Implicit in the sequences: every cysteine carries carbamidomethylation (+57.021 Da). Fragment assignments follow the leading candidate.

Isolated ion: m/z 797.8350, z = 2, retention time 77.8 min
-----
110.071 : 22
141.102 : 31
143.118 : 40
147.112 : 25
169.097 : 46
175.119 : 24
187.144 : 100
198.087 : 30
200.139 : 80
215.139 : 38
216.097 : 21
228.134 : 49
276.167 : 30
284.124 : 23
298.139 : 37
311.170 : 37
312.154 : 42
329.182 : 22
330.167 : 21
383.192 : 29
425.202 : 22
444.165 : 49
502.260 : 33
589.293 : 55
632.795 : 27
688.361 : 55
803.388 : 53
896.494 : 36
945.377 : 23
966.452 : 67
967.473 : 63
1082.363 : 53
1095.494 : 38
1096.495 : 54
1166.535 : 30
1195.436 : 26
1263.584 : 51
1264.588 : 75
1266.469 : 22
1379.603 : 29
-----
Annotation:
110.071,imm(H)
198.087,b2-H2O
216.097,b2
311.170,b3-H2O
312.154,b3-NH3
329.182,b3
383.192,b4-NH3
444.165,y3
1082.363,y8
1195.436,y9
1266.469,y10
Proposed peptides:
* QSIAIDDCTFHQC (0.90)
Modified residues: only the fixed ones
Chemical formula: C65H99N19O24S2
Calculated mass: 1593.6552 Da
Mass error: +0.2 ppm
Share of listed intensity explained: 22%
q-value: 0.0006
From protein: AP-2 complex subunit mu (Ap2m1, P84091)
Protein positions: 239-251
Observed mass: 1593.655 Da
Termini: one end was not made by the enzyme

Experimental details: The sample derives from Mus musculus. Sample details: genotype: wild type. Protein cleavage by trypsin. Acquisition details: instrument Q Exactive Plus, fragmentation HCD.